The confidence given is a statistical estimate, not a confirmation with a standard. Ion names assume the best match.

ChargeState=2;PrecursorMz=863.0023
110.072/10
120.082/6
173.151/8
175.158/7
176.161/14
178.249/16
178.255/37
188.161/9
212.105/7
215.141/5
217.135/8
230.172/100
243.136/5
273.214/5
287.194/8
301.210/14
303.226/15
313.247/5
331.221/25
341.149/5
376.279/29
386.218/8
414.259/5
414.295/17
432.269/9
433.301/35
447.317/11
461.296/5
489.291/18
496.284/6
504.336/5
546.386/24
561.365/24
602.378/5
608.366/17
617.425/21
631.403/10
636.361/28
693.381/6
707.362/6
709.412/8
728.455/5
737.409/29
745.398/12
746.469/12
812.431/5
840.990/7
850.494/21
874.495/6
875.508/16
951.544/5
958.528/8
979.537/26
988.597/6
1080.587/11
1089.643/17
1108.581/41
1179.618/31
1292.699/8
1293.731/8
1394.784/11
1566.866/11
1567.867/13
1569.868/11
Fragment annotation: y1 376.279; y2 433.301; y3 546.386; y4 617.425; y5 746.469; y6 875.508; y7 988.597; y8 1089.643; y10 1293.731; y11 1394.784; b1 331.221; b2 432.269; b3 489.291; b4 636.361; b5 737.409; b6 850.494; b7 979.537; b8 1108.581; b9 1179.618; b10 1292.699; y5-18 728.455; b2-18 414.259; a1 303.226; a3 461.296; a4 608.366; a5 709.412; a7 951.544; a8 1080.587; int. TL 215.141; int. LE 243.136; immonium F 120.082; intact tag 230.172
Match: [TMT6plex]-TTGFTLEEALGK[TMT6plex]
Confidence: confident, 99%
Chemical formula: C72[13C]8H131N15[15N]2O24
Calculated monoisotopic mass: 1723.9762 Da
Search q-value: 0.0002
Source protein: Putative PAS/PAC sensor protein (Dhaf_4433, B8FVN6)
Residues: 59-70

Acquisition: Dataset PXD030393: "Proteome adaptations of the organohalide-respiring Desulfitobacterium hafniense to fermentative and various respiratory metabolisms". Organism(s): Desulfitobacterium hafniense DCB-2. The sample: strain: DCB-2; material: cells; extract: OFF-Gel peptide fraction; fraction: 02. The sample was digested using trypsin. MS/MS on Orbitrap Fusion Lumos, fragmentation by HCD.